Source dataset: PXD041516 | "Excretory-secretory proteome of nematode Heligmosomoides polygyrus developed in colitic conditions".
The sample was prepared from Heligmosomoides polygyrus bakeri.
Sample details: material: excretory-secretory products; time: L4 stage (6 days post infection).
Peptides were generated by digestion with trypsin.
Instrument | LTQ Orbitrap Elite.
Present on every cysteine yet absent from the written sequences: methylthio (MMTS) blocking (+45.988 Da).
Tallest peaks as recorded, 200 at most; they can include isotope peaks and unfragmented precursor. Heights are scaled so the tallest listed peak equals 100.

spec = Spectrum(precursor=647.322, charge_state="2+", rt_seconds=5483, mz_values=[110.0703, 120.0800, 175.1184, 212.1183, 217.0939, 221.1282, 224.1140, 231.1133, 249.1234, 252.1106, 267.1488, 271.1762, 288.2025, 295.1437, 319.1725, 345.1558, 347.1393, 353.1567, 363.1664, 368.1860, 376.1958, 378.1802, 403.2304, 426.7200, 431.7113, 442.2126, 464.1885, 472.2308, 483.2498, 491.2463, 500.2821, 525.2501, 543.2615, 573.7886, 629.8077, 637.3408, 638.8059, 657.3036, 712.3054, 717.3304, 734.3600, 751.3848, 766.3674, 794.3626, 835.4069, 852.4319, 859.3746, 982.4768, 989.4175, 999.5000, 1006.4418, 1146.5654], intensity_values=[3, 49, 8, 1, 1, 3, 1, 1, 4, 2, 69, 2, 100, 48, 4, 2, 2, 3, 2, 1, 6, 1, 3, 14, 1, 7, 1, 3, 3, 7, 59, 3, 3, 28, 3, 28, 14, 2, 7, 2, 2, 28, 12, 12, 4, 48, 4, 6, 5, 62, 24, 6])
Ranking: {"FFFTNHPDLR": "99%"}
Modified residues: none
Formula: C62H84N16O15
Calculated monoisotopic mass: 1292.6302 Da
Explained intensity: 96%
Cleavages seen: 9 of 9
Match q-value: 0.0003
Precursor neutral mass: 1292.629 Da
Stretches of unproven order: none
Fragment annotation:
110.0703: immonium H
120.0800: immonium F
175.1184: y1+
221.1282: internal-FT-CO
224.1140: internal-NH-CO
231.1133: internal-FT-H2O
249.1234: internal-FT
252.1106: internal-NH
267.1488: a2+
271.1762: y2-NH3+
288.2025: y2+
295.1437: b2+
319.1725: y5++
345.1558: internal-FTN-H2O
353.1567: internal-TNH
363.1664: internal-FTN
376.1958: y6++
403.2304: y3+
426.7200: y7++
442.2126: b3+
464.1885: internal-NHPD
491.2463: y8-H2O++
500.2821: y4+
525.2501: b4-H2O+
543.2615: b4+
573.7886: y9++
637.3408: y5+
638.8059: parent-NH3++
657.3036: b5+
734.3600: y6-NH3+
751.3848: y6+
766.3674: a6+
794.3626: b6+
835.4069: y7-NH3+
852.4319: y7+
982.4768: y8-NH3+
989.4175: b8-NH3+
999.5000: y8+
1006.4418: b8+
1146.5654: y9+